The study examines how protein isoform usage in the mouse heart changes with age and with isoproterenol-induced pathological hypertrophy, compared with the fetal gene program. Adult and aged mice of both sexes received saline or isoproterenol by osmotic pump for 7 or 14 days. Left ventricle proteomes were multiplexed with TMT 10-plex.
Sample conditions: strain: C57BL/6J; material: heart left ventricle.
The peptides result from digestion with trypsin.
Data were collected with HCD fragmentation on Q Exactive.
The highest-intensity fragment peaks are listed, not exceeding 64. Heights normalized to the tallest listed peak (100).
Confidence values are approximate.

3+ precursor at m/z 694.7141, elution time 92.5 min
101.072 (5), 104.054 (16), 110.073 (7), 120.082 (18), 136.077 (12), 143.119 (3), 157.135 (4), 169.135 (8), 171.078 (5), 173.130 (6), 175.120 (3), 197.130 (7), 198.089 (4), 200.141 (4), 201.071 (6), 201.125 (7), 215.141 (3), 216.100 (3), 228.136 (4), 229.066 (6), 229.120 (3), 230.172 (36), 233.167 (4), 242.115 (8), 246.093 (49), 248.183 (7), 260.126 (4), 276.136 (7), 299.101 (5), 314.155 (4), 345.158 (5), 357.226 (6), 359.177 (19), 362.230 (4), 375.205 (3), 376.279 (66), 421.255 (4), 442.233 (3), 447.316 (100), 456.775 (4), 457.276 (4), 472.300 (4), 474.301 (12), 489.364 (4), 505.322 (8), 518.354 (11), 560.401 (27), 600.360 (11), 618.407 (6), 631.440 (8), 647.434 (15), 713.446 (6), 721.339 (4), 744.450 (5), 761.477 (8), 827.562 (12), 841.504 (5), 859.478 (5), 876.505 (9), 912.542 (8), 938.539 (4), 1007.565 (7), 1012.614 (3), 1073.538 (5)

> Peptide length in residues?
17 residues long.

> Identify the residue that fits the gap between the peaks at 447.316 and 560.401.
Gap: 113.085 | Match: leucine or isoleucine (L/I) | Residue mass: 113.084

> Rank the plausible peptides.
MNLFQSITSALDNSLAK[TMT6plex], probability 0.90

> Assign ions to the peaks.
101.072 -> imm Q, 104.054 -> imm M, 120.082 -> imm F, 173.130 -> int SI-CO, 197.130 -> int IT-H2O, 198.089 -> int QS-H2O, 200.141 -> int NL-CO, 201.125 -> int SI, 215.141 -> int IT, 216.100 -> int QS, 228.136 -> int NL, 229.066 -> b2-NH3, 229.120 -> int LD, 230.172 -> intact tag, 242.115 -> int TSA-H2O, 246.093 -> b2, 260.126 -> int TSA, 276.136 -> int FQ, 359.177 -> b3, 375.205 -> int NLF, 376.279 -> y1, 447.316 -> y2, 560.401 -> y3, 647.434 -> y4, 721.339 -> b6, 744.450 -> y5-NH3, 761.477 -> y5, 859.478 -> y6-NH3, 876.505 -> y6

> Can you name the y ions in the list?
y1, y2, y3, y4, y5 and y6.

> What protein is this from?
2-oxoisovalerate dehydrogenase subunit beta, mitochondrial (Bckdhb, Q6P3A8), residues 69 to 85.

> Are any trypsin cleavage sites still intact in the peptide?
No.